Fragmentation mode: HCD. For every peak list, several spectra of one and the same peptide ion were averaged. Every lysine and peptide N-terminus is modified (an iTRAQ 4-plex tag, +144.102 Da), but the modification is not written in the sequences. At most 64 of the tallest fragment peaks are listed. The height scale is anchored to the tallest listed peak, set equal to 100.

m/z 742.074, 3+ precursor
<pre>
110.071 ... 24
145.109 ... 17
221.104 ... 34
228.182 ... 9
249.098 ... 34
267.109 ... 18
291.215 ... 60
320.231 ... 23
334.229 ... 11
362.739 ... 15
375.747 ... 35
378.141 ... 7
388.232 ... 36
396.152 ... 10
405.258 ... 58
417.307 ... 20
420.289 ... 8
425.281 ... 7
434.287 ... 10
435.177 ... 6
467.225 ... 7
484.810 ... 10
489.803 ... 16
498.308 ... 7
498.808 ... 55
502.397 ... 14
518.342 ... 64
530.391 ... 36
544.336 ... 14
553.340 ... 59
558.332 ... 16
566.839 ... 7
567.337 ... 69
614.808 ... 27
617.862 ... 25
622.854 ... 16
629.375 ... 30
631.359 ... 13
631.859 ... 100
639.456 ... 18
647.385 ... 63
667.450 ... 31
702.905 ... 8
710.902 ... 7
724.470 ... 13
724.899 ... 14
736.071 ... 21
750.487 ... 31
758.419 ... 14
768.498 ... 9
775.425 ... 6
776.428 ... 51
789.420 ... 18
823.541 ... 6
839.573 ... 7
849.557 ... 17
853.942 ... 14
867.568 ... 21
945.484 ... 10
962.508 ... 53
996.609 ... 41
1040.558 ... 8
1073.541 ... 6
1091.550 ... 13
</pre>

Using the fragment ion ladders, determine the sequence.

Precursor m/z 742.074, charge 3+, neutral mass 2223.200 Da.

The y ions, taken from the C-terminus, build up from water plus a proton (19.018):
y1 291.215: +272.197 = K(+144.10)
y2 405.258: +114.043 = N
y3 518.342: +113.084 = L/I
y4 647.385: +129.043 = E
y5 776.428: +129.043 = E
y6 962.508: +186.080 = W
y7 1091.550: +129.042 = E
MH+ exceeds the last y ion by 1132.66, corresponding to an open gap

Take a proton (1.007) as the start and read the b series from the N-terminus:
b1 417.307: +416.300 = K(+144.10) with the terminal +144.10
b2 530.391: +113.084 = L/I
b3 667.450: +137.059 = H
b4 768.498: +101.048 = T
b5 867.568: +99.070 = V
b6 996.609: +129.041 = E

From b 996.609, y 1091.550 and the neutral mass: 137.06 = H

The peptide in the match is KIHTVEHEWEELNK, at 2223.201 Da by calculation. These steps cannot tell L from I.

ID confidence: 0.99
Assignments:
b8++ 631.859
b7++ 567.337
y3 518.342
y4 647.385
y1 291.215
y2 405.258
b6++ 498.808
y6 962.508
y5 776.428
b6 996.609
b2 530.391
y2-NH3 388.232
b4-H2O++ 375.747
internal-EH-H2O 249.098
b3 667.450
b4-H2O 750.487
y4-H2O 629.375
y8++ 614.808
Imm-H 110.071
precursor-H2O+++ 736.071
b5 867.568
b1 417.307
b10++ 789.420
internal-EH 267.109
a3 639.456
whole tag 145.109
b5-H2O 849.557
b7-H2O++ 558.332
b6-H2O++ 489.803
b8-H2O++ 622.854
b11++ 853.942
a2 502.397
y5-H2O 758.419
b9++ 724.899
y7 1091.550
b3++ 334.229
y6-NH3 945.484
internal-EHE 396.152
b5++ 434.287
b4 768.498
internal-EHE-H2O 378.141
a5 839.573
internal-HTVE 467.225
b5-H2O++ 425.281
y7-H2O 1073.541